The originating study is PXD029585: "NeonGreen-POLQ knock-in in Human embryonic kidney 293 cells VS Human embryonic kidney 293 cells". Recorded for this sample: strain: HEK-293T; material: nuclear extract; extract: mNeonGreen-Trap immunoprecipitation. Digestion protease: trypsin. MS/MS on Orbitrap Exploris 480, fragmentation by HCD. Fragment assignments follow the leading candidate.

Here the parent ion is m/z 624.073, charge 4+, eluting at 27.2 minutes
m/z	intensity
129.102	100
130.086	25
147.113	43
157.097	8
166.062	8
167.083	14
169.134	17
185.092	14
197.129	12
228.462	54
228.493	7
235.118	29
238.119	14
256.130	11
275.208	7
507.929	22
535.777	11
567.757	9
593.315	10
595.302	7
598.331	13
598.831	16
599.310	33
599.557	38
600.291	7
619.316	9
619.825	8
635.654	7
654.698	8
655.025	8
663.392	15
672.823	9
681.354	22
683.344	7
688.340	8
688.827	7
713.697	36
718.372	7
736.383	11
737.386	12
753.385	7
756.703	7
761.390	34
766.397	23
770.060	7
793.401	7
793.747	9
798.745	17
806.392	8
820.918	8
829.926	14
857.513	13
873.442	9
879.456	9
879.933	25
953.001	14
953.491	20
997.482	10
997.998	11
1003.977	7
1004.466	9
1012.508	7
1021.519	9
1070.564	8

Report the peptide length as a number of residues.
Length: 22 residues.

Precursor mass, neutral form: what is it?
The expression (m/z − 1.00728) × 4 evaluates to 2492.263 Da.

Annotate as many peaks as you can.
  147.113 y1 +K
  275.208 y2 +K
  598.331 y10 2+
  761.390 y13 2+ +PND
  507.929 y13 3+
  829.926 y14 2+ +H
  879.456 y15 2+ +V
  953.001 y16 2+ +F
  635.654 y16 3+
  1021.519 y17 2+ +H
  681.354 y17 3+
  713.697 y18 3+ +P
  737.386 y19 3+ +A
  766.397 y20 3+ +S
  798.745 y21 3+ +P
  599.310 y21 4+
  197.129 b2 +VP
  736.383 b7
  129.102 y1-H2O
  130.086 y1-NH3
  820.918 y14-H2O 2+
  1012.508 y17-H2O 2+
  718.372 b7-H2O
  879.933 b16-H2O 2+
  169.134 a2
  619.825 parent-NH3 4+
  157.097 internal PS-CO
  167.083 internal PS-H2O
  185.092 internal PS
  235.118 internal PH
  238.119 internal PSA-H2O
  256.130 internal PSA
  598.831 y10 2+ isotope
  599.557 y21 4+ isotope

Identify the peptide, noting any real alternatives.
#1 VPSAPHFVHPNDHANREAELKK, probability 99%